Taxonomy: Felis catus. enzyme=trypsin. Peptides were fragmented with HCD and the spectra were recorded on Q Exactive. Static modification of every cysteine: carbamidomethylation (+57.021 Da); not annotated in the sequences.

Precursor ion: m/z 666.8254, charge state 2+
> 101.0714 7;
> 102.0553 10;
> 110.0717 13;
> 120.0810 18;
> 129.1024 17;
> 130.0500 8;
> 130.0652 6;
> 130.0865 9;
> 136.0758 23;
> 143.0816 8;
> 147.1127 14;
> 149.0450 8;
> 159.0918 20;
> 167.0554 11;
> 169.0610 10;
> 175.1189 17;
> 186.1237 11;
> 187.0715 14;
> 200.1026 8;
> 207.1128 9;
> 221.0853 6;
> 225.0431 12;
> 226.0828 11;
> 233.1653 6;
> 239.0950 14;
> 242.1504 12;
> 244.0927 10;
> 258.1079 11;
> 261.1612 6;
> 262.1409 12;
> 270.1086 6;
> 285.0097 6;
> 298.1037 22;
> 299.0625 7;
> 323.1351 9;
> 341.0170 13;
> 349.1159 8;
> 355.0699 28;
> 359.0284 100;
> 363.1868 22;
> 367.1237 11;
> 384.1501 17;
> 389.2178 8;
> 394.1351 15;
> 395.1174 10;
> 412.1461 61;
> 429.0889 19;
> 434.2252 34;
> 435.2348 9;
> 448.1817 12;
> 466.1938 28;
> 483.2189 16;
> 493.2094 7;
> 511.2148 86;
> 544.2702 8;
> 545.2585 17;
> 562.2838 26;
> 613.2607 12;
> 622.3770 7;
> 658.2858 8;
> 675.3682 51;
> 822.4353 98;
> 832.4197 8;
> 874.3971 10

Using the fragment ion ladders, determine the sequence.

The precursor has m/z 666.8254 and charge 2+, which gives a neutral mass of 1331.636 Da.

y-ion ladder, read starting at the C-terminus, from H2O plus a proton (19.018):
y1 147.1127: +128.0949 = K
y2 262.1409: +115.0282 = D
y3 363.1868: +101.0459 = T
y4 434.2252: +71.0384 = A
y5 562.2838: +128.0586 = Q
y6 675.3682: +113.0844 = L/I
y7 822.4353: +147.0671 = F
Last y ion to whole peptide (MH+): 510.21 = residues not identified by this step

Starting from a proton (1.007), the b series reads from the N-terminus:
b? 169.0610: +168.0537 = residues not identified by this step
b? 298.1037: +129.0427 = E
b? 412.1461: +114.0424 = N
b? 511.2148: +99.0687 = V
b? 658.2858: +147.0710 = F

Combined: (168.0537 Da)ENVFLQATDK. These steps give only the mass of each gap. L is written for L/I.

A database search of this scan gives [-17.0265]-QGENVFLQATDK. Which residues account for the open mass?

Gap 168.0537 -> [-17.0265]-QG (168.053)
Peptide mass: 1331.636 Da (calculated).

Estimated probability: 99%
Fragment annotation: [(101.0714, "imm(Q)"), (102.0553, "imm(E)"), (120.0810, "imm(F)"), (129.1024, "y1-H2O"), (130.0865, "y1-NH3"), (147.1127, "y1"), (169.0610, "b2"), (187.0715, "internal GE"), (200.1026, "internal QA"), (226.0828, "internal EN-H2O"), (233.1653, "internal FL-CO"), (242.1504, "internal LQ"), (244.0927, "internal EN"), (261.1612, "internal FL"), (262.1409, "y2"), (270.1086, "a3"), (298.1037, "b3"), (363.1868, "y3"), (384.1501, "a4"), (389.2178, "internal FLQ"), (394.1351, "b4-H2O"), (395.1174, "b4-NH3"), (412.1461, "b4"), (434.2252, "y4"), (483.2189, "a5"), (493.2094, "b5-H2O"), (511.2148, "b5"), (544.2702, "y5-H2O"), (545.2585, "y5-NH3"), (562.2838, "y5"), (658.2858, "b6"), (675.3682, "y6"), (822.4353, "y7")]